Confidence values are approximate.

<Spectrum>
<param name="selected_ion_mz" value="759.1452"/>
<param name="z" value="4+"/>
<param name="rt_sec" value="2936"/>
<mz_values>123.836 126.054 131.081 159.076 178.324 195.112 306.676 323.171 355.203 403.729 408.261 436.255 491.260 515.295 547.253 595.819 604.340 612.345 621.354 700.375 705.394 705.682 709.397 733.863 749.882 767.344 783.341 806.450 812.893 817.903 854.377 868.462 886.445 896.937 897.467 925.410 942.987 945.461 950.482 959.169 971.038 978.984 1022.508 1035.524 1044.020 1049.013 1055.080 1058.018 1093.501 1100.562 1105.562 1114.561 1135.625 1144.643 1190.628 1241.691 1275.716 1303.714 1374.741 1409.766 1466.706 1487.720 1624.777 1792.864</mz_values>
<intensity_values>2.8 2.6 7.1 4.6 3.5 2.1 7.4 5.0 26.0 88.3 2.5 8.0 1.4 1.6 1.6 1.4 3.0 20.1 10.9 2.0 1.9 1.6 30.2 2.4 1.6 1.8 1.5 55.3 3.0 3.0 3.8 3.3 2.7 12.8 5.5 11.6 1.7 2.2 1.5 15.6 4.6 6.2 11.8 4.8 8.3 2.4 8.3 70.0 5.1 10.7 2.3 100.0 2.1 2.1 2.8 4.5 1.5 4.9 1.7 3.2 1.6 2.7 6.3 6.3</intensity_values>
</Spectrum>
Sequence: SAGGASGSAHAAPAPSPLHPAPPGALPPPATAPR
Estimated confidence: very high, 99%
Molecular formula: C134H209N41O40
Theoretical neutral mass: 3032.5581 Da
Assigned peaks: a2 (131.081), b2 (159.076), PP internal (195.112), y6(2+) (306.676), APPG internal (323.171), y7(2+) (355.203), y8(2+) (403.729), PPGAL internal (436.255), PAPPGA internal (491.260), y5 (515.295), b14(2+) (547.253), y6 (612.345), y13(2+) (621.354), y15(2+) (705.394), b25(3+) (705.682), y7 (709.397), b10 (783.341), y8 (806.450), b19(2+) (812.893), b11 (854.377), y28(3+) (868.462), b21(2+) (896.937), y29(3+) (897.467), b12 (925.410), b22(2+) (945.461), y32(3+) (959.169), y20(2+) (971.038), b24(2+) (1022.508), b25-18(2+) (1049.013), y22(2+) (1055.080), b25(2+) (1058.018), b14 (1093.501), b26-18(2+) (1105.562), b26(2+) (1114.561), y12 (1144.643), y13 (1241.691), b18 (1487.720), b19 (1624.777), b21 (1792.864)

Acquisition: Species listed for the study: Yarrowia lipolytica and Rhodotorula toruloides. Conditions of this sample: strain: IFO0880; material: cells; method: label-free data-dependent acquisition, Orbitrap Fusion Lumos. Digestion was done with trypsin. Which fragmentation method? HCD.